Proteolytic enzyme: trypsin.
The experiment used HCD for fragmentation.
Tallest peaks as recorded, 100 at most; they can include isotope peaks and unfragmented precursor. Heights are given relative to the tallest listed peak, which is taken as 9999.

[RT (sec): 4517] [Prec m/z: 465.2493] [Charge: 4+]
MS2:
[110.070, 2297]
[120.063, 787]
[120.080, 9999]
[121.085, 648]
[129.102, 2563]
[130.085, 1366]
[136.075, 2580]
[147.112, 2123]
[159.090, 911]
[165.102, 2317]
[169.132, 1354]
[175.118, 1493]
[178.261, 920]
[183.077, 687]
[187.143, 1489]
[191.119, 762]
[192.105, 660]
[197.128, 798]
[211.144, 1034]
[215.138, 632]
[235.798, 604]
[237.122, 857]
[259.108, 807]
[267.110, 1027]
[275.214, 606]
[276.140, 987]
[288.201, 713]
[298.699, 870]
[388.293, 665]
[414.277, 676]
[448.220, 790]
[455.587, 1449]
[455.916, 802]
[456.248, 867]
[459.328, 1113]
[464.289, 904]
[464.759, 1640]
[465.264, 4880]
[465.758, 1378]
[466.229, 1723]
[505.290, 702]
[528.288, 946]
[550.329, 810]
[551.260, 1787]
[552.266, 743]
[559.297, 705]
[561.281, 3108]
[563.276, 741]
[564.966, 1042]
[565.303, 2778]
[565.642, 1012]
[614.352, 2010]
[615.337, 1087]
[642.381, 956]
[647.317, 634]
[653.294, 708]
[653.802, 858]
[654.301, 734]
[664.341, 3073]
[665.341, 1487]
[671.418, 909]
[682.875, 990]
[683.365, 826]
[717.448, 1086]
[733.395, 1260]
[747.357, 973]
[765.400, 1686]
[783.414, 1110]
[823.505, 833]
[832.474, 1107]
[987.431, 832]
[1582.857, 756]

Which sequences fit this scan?
FQAFHEFQNLHALKK 99%

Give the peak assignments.
y_1 at 147.112 | y_3 at 388.293 | y_4 at 459.328 | y_5(2+) at 298.699 | y_7 at 823.505 | y_10(2+) at 614.352 | y_11(2+) at 682.875 | y_11(3+) at 455.587 | y_13 at 1582.857 | y_13(3+) at 528.288 | b_2 at 276.140 | y_1-H2O at 129.102 | y_1-NH3 at 130.085 | y_13-NH3(2+) at 783.414 | b_2-NH3 at 259.108 | imm(H) at 110.070 | imm(F) at 120.080

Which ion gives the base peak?
At m/z 120.080: imm(F), corresponding to the immonium ion of phenylalanine.

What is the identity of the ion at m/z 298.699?
It is y_5(2+) at m/z 298.699: the last 5 residues (HALKK), charge 2+.

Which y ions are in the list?
y1, y3, y4, y5, y7, y10, y11 and y13.